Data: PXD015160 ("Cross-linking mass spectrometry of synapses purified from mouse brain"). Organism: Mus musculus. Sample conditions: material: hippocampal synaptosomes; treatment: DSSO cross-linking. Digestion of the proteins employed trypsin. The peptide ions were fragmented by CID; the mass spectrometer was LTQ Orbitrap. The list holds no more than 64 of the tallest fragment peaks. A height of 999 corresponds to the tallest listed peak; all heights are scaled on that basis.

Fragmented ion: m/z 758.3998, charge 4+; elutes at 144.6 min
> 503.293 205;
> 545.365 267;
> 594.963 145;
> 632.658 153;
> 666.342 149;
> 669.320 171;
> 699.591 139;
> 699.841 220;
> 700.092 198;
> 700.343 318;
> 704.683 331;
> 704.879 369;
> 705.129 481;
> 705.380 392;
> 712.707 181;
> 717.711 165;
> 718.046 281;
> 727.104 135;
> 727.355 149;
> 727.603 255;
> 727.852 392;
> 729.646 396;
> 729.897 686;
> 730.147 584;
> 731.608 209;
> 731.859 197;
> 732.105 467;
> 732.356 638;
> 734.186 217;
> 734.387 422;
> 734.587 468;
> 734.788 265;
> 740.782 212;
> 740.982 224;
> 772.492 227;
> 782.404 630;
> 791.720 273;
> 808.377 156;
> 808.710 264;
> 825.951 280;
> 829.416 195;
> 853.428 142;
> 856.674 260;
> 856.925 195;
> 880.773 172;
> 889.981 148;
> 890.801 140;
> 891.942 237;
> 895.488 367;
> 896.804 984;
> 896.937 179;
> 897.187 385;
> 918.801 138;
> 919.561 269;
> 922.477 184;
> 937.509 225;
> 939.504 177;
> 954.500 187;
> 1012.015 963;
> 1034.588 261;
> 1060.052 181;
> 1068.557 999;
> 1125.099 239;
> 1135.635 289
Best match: DVKPDNILLDEQGHAHLTDFNIATIIK 0.99
Modified residues: none | Elemental formula: C135H216N36O43 | Monoisotopic mass: 3029.5822 Da | Protein match: Serine/threonine-protein kinase 32C (Stk32c, Q8QZV4) | Taxon: Mus musculus | Order not fixed by the main ion series: P4-N6, G13-H16, A23-K27
Peak annotations:
545.37,y5
594.96,b16^3
632.66,b17^3
666.34,b18^3
669.32,b6
704.68,b19^3
704.88,y25^4
705.13,y25^4 iso1
705.38,y25^4 iso2
712.71,y19^3
729.65,y26^4
729.90,y26^4 iso1
730.15,y26^4 iso2
772.49,y7
782.40,b7
791.72,b21^3
825.95,y15^2
829.42,b22^3
889.98,y16^2
891.94,b16^2
895.49,b8
896.80,y24^3
919.56,y8
939.50,y25^3
954.50,y17^2
1012.02,y18^2
1034.59,y9
1060.05,y19-NH3^2
1068.56,y19^2
1125.10,y20^2
1135.64,y10